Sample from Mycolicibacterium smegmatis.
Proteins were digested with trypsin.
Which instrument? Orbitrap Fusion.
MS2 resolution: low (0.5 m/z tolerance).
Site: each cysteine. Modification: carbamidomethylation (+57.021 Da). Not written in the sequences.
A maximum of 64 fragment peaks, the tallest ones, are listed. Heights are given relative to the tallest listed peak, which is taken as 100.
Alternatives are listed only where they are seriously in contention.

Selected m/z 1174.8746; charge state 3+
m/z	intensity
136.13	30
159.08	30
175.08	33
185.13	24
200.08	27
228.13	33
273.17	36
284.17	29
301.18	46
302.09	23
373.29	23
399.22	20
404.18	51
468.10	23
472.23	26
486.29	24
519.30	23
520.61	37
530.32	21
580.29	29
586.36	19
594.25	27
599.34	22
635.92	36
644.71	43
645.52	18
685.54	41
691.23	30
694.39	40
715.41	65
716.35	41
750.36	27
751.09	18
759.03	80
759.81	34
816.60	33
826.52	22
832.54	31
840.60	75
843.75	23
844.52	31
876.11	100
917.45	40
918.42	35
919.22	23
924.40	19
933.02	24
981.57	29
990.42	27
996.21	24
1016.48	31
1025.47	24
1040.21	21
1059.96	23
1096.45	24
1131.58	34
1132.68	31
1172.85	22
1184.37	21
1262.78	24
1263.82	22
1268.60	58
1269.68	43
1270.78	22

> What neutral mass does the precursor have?
3521.602 Da, i.e. (m/z − 1.00728) × 3.

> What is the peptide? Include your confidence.
HYAM(ox)TAPDHFTVEYAINPWMDVTTPVDTQR
Assignment confidence: confident

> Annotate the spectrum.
[(175.08, "y1"), (404.18, "y3"), (519.30, "y4"), (715.41, "y6"), (816.60, "y7"), (917.45, "y8"), (1016.48, "y9"), (1131.58, "y10"), (301.18, "b2"), (691.23, "b6"), (594.25, "b10^2"), (644.71, "b11^2"), (694.39, "b12^2"), (759.03, "b13^2"), (840.60, "b14^2"), (876.11, "b15^2"), (273.17, "a2"), (136.13, "imm Y"), (159.08, "imm W")]

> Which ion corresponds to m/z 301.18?
The peak at m/z 301.18 comes from b2, that is, the first 2 residues (HY), charge 1+.